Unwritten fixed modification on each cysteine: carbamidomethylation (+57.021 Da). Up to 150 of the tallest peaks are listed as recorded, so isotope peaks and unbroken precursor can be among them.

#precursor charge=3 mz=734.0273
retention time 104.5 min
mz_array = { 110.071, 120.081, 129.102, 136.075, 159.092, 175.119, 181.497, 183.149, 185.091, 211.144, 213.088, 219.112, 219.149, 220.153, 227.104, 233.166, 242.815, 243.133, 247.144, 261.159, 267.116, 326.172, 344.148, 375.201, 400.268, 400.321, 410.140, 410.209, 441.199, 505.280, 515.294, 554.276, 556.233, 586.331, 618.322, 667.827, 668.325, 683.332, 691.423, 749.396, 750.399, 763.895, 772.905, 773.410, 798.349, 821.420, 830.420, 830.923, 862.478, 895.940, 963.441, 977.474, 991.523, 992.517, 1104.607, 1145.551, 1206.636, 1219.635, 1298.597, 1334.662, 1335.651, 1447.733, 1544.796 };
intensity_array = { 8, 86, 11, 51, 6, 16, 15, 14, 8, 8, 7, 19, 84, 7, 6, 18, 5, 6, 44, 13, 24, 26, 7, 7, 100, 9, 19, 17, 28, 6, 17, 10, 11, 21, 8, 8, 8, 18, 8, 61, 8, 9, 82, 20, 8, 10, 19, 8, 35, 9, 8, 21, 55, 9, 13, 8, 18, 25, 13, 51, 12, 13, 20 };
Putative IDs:
#1 FVYMDPLDDLEIYADPKR (0.99)
Elemental formula: C101H150N22O31S | Calculated monoisotopic mass: 2199.0558 Da | Mass error: +1.9 ppm | Bonds covered: 15 of 17 | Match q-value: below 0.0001 | Protein match: RNA pseudouridine synthase superfamily protein (TGME49_306660, S8EVM2) | Residues: 3408-3425 | Protein's organism: Toxoplasma gondii | Measured neutral mass: 2199.060 Da | Residues whose order the peaks leave open: F1-V2, P16-K17
Peak annotations:
175.119 → y1 +R
400.268 → y3 +PK
515.294 → y4 +D
586.331 → y5 +A
749.396 → y6 +Y
375.201 → y6^2
862.478 → y7 +I
991.523 → y8 +E
1104.607 → y9 +L
1219.635 → y10 +D
1334.662 → y11 +D
1447.733 → y12 +L
1544.796 → y13 +P
772.905 → y13^2
830.420 → y14^2 +D
895.940 → y15^2 +M
977.474 → y16^2 +Y
247.144 → b2 +FV
410.209 → b3 +Y
763.895 → y13-H2O^2
219.149 → a2
183.149 → int(PL-CO)
185.091 → int(DP-CO)
211.144 → int(PL)
213.088 → int(DP)
243.133 → int(LE)
326.172 → int(DPL)
344.148 → int(LDD)
410.140 → int(YMD)
441.199 → int(DPLD)
120.081 → immonium F
136.075 → immonium Y
220.153 → a2 13C
750.399 → y6 13C
773.410 → y13^2 13C
830.923 → y14^2 13C

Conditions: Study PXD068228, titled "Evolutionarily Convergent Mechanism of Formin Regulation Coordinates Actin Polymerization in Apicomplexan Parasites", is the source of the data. The material is from Toxoplasma gondii ME49. Sample details: strain: ME49; extract: in-gel tryptic digest. The protease here was trypsin. Instrument for these spectra: Orbitrap Eclipse.